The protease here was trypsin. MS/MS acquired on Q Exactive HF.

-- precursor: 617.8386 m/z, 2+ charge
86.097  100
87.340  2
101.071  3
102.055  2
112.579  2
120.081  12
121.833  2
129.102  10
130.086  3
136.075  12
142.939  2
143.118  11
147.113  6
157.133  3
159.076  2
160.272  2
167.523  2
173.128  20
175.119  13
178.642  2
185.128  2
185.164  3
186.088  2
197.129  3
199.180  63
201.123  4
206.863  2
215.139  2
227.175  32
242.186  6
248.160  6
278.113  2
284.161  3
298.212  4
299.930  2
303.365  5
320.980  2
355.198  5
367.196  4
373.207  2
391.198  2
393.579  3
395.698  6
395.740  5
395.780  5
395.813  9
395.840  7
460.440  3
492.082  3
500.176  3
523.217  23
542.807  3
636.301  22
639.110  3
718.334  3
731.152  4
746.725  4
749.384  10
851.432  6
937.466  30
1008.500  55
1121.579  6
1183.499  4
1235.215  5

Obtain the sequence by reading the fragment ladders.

The precursor m/z of 617.8386 at charge 2+ translates to a neutral mass of 1233.663 Da.

Reading the y ions from the C-terminus, with water plus a proton (19.018) as the start:
y1 147.113: +128.095 = K
y2 248.160: +101.047 = T
y4 523.217: +275.057 = maybe C(+57.02) + D; order not shown
y5 636.301: +113.084 = L/I
y6 749.384: +113.083 = L/I
y8 937.466: +188.082 = maybe S + T; order not shown
y9 1008.500: +71.034 = A
y10 1121.579: +113.079 = L/I
MH+ - last y ion: 113.09 = L/I

The b ions, taken from the N-terminus, build up from a proton (1.007):
b2 227.175: +226.168 = a gap consistent with L/I + L/I
b3 298.212: +71.037 = A

Putting the steps together: LLA<gap 188.082>LL<gap 275.057>TK. This is not a full sequence. L stands for leucine or isoleucine, which have the same mass.

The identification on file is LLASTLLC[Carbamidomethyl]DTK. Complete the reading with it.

The gap of 188.082 is ST, calculated 188.080.
The gap of 275.057 is C[Carbamidomethyl]D, calculated 275.058.
Whole peptide: calculated 1233.664 Da, measured 1233.663.

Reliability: 99%
Explained peaks:
147.11: y1
248.16: y2
523.22: y4
636.30: y5
749.38: y6
937.47: y8
1008.50: y9
1121.58: y10
227.18: b2
298.21: b3
129.10: y1-H2O
130.09: y1-NH3
199.18: a2
157.13: int. LA-CO
159.08: int. AS
185.13: int. LA
197.13: int. TL-H2O
215.14: int. TL
373.21: int. LAST
86.10: imm L/I